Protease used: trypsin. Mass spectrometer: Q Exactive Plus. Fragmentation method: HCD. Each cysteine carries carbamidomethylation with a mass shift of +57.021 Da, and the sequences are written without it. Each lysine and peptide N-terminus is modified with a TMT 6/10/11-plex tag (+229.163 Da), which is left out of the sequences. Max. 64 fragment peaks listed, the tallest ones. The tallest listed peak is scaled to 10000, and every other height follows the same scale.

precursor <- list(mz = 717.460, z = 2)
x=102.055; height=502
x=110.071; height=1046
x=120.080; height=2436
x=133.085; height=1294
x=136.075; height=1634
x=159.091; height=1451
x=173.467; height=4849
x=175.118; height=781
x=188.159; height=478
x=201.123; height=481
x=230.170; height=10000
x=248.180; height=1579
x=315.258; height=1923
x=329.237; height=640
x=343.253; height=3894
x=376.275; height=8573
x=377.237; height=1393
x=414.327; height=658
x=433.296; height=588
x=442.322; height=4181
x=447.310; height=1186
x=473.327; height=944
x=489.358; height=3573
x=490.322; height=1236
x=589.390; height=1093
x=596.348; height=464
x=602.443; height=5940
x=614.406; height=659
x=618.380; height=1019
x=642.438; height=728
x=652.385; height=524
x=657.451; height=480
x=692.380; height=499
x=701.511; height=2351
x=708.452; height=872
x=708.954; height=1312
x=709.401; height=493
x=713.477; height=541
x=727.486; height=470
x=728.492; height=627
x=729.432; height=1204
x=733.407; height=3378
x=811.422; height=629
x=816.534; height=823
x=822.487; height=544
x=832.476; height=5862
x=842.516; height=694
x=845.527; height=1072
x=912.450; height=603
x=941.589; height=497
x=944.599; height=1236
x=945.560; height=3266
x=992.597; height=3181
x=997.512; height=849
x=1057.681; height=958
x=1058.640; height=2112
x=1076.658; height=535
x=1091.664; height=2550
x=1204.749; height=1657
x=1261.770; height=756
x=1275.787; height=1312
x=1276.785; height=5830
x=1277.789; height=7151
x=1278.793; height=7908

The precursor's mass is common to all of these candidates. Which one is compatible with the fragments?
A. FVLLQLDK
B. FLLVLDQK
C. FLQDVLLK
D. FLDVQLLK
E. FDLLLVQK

Select C (FLQDVLLK). Matched b and y ion counts: 6 for A, 6 for B, 14 for C, 10 for D and 4 for E.

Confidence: 0.99
Ions assigned:
120.080  F immonium
230.170  tag ion
376.275  y1
377.237  b1
489.358  y2
490.322  b2
602.443  y3
618.380  b3
701.511  y4
708.452  precursor-H2O²⁺
708.954  precursor-H2O²⁺+i
733.407  b4
816.534  y5
832.476  b5
944.599  y6
945.560  b6
1057.681  y7
1058.640  b7